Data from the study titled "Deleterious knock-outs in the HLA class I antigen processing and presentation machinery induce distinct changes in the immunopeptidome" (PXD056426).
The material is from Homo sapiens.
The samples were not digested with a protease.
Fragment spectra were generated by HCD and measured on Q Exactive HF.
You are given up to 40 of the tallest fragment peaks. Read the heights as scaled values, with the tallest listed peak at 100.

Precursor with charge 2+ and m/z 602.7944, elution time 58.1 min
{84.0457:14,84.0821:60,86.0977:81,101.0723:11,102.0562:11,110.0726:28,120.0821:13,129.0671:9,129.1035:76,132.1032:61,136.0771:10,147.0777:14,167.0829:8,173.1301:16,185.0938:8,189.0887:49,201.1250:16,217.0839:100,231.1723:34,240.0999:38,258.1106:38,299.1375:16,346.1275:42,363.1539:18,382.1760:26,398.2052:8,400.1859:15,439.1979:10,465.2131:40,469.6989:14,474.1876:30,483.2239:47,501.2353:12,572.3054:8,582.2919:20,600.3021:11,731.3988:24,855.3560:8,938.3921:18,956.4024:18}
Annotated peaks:
ion	m/z
y1	132.1032
y2	231.1723
y8	731.3988
b2	217.0839
b3	346.1275
b4	474.1876
b9-H2O	855.3560
b10-H2O	956.4024
a2	189.0887
PS-H2O internal	167.0829
TV-CO internal	173.1301
PS internal	185.0938
TV internal	201.1250
EQ-H2O internal	240.0999
EQ internal	258.1106
PSGG internal	299.1375
PSGGT internal	400.1859
PSGGTT internal	501.2353
imm(E-H2O)	84.0457
imm(L/I)	86.0977
imm(Q)	101.0723
imm(E)	102.0562
First choice: SEEQPSGGTTVL
Match confidence: 0.90
Modifications: none | Molecular formula: C49H81N13O22 | Monoisotopic mass: 1203.5619 Da | Mass error: +10.2 ppm | Backbone bonds with an ion: 5 of 11 | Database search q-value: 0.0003 | Protein match: Angiomotin (AMOT, Q4VCS5) | Residues: 4-15 | Taxon: Homo sapiens | Observed mass: 1203.574 Da | Order taken from the database: S1-E2, P5-T10